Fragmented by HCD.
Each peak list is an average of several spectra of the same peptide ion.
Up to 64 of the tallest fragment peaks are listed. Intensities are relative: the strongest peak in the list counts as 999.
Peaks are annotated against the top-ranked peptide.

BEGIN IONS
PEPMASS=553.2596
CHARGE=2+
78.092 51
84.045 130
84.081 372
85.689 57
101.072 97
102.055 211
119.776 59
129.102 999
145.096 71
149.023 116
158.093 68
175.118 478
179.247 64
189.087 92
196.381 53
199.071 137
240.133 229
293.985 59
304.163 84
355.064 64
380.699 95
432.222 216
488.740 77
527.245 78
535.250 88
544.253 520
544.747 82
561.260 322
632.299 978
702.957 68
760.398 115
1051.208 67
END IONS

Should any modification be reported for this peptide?
No.

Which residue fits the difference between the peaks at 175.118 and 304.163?
gap=129.045; residue=glutamate (E); residue mass=129.043

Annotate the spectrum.
- 175.12: y1
- 304.16: y2
- 432.22: y3
- 561.26: y4
- 632.30: y5
- 760.40: y6
- 380.70: y6 2+
- 488.74: y8 2+
- 158.09: y1-NH3
- 199.07: b2-H2O
- 527.25: b5-H2O
- 102.06: a1
- 189.09: a2
- 544.25: parent-H2O 2+
- 544.75: parent-NH3 2+
- 84.05: imm. E-H2O
- 84.08: imm. K-NH3
- 101.07: imm. Q

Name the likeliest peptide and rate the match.
ESEKAEQER (confidence 0.99)

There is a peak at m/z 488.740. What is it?
The peak at m/z 488.740 belongs to y8 2+, i.e. the last 8 residues (SEKAEQER), charge 2+.